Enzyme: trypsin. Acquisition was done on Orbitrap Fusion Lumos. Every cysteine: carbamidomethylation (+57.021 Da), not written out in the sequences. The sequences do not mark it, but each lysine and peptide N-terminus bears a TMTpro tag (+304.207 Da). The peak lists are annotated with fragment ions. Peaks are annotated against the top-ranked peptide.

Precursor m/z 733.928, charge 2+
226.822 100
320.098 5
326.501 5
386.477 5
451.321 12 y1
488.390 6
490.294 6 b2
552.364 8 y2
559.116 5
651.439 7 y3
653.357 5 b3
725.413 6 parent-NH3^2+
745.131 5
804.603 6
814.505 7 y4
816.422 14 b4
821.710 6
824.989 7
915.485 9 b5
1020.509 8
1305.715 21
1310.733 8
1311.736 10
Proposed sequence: GQYYVTK
Assignment confidence: secure, 99%
Other possibilities: none close
Molecular formula: C56[13C]14H109N11[15N]4O18; Matched intensity: 28%; Backbone bonds with an ion: 5 of 6; From protein: Small ribosomal subunit protein uS2 (rpsB, Q6MGY6); Residues: 88-94; Taxon: Bdellovibrio bacteriovorus; Observed mass: 1465.841 Da